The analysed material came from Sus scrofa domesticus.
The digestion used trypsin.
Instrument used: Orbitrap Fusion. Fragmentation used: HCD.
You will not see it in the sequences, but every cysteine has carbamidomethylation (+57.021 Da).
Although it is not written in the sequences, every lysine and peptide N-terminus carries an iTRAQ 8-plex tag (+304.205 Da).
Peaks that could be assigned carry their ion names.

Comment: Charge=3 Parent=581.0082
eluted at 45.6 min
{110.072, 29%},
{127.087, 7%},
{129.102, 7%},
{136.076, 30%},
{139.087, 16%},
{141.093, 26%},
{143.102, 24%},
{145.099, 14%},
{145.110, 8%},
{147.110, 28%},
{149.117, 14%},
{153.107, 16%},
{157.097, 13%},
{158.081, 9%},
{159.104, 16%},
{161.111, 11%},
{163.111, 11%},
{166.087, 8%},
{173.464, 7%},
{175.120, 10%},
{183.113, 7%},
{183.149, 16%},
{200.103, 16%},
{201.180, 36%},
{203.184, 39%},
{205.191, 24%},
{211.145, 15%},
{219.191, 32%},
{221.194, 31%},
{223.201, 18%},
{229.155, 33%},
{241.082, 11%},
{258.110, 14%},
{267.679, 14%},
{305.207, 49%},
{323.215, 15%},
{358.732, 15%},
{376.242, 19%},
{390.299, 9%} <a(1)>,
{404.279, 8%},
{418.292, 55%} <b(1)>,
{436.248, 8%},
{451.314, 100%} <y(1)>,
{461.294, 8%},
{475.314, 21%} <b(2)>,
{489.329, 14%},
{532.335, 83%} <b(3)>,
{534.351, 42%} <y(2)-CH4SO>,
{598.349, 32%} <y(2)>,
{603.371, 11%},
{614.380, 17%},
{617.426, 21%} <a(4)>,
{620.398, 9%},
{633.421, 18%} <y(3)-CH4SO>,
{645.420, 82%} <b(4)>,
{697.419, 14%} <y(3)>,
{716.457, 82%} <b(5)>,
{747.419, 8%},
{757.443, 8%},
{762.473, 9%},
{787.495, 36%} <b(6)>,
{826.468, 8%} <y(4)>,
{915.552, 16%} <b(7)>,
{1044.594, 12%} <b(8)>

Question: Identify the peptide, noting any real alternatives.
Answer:
  IGGLAAQEVM(+15.99)K	0.99

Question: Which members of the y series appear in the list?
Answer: y1, y2, y3 and y4.

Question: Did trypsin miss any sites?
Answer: Missed cleavages: none.

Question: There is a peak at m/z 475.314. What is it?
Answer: m/z 475.314: b(2), the first 2 residues (IG), charge 1+.

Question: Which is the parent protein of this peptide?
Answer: Ubiquitin-like modifier-activating enzyme 1 (UBA1, A0A0B8RZ10), residues 401 to 411.